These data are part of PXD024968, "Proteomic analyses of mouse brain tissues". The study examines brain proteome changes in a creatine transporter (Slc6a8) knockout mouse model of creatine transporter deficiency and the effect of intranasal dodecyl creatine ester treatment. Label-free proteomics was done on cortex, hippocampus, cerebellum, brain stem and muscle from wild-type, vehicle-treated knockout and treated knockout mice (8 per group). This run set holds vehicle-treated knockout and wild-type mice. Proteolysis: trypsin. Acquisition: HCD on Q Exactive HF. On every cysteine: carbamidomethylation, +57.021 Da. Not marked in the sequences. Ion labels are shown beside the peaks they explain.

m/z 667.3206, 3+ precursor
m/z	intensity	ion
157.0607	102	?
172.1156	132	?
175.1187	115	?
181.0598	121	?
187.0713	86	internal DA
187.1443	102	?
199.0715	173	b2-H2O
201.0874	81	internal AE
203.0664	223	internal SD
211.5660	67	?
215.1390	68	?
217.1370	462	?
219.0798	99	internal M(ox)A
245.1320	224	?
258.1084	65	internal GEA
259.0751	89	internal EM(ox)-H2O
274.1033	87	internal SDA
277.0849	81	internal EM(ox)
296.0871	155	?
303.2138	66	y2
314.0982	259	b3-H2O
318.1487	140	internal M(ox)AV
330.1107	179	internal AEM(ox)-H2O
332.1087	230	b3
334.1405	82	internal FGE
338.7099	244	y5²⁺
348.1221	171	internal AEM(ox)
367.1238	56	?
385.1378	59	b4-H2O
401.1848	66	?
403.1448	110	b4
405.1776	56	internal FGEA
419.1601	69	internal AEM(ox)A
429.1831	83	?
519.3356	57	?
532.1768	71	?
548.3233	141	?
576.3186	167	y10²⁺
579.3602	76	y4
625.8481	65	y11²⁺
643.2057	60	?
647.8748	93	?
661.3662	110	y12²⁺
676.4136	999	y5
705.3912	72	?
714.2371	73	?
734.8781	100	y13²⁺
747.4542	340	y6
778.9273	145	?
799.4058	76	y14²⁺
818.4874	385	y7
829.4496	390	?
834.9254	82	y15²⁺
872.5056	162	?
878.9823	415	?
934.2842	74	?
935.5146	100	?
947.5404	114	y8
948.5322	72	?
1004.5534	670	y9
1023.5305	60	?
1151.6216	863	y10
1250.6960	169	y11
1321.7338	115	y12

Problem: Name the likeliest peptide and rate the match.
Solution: (ac)-SSDAEM(ox)AVFGEAAPYLRK
Conf.: 0.99
Could also be: nothing close

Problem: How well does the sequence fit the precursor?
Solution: m/z calculated: 667.3192. Resulting error: +2.1 ppm.

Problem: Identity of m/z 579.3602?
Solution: m/z: 579.3602 | Ion: y4 | Description: the last 4 residues (YLRK), charge 1+

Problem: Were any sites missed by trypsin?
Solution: The chain stayed uncut after R17, which makes 1.